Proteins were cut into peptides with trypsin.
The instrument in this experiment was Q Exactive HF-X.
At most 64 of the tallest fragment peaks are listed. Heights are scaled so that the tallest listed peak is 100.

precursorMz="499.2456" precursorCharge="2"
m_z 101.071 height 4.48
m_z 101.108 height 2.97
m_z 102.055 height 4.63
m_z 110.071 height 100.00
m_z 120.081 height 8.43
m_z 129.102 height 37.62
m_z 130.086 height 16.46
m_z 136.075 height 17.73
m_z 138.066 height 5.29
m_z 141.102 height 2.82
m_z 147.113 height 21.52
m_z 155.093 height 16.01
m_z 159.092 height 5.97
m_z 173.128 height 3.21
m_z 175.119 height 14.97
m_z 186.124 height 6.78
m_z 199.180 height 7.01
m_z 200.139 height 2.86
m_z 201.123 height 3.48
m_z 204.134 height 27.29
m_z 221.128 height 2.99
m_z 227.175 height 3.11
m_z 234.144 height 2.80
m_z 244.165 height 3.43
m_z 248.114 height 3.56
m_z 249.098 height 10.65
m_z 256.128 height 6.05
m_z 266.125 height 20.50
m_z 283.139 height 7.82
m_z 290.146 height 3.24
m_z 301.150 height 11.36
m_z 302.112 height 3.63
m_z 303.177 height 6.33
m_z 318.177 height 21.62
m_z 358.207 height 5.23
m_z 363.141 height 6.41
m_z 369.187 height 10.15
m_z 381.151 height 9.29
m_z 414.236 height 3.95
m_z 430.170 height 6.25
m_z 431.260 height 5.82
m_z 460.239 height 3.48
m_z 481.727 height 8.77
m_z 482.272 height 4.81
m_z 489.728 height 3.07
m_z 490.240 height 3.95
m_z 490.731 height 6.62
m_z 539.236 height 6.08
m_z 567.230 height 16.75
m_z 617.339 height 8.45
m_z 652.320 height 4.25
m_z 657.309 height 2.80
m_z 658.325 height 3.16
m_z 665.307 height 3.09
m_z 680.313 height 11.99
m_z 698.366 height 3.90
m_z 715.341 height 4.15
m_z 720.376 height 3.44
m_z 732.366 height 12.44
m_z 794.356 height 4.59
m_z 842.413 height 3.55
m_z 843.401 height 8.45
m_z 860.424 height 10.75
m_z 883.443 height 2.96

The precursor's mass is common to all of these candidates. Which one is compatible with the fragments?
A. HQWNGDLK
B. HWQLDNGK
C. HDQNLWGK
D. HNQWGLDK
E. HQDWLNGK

E.

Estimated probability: 0.99
Explained peaks: 101.07 [immonium Q], 101.11 [immonium K], 110.07 [immonium H], 129.10 [y1-18], 130.09 [y1-17], 147.11 [y1], 159.09 [immonium W], 186.12 [y2-18], 204.13 [y2], 248.11 [b2-18], 249.10 [b2-17], 266.13 [b2], 301.15 [y3-17], 302.11 [int. DW], 318.18 [y3], 363.14 [b3-18], 381.15 [b3], 414.24 [y4-17], 430.17 [int. QDW], 431.26 [y4], 490.24 [prec-18^2], 490.73 [prec-17^2], 539.24 [a4], 567.23 [b4], 617.34 [y5], 652.32 [a5], 680.31 [b5], 715.34 [y6-17], 732.37 [y6], 794.36 [b6], 842.41 [y7-18], 843.40 [y7-17], 860.42 [y7]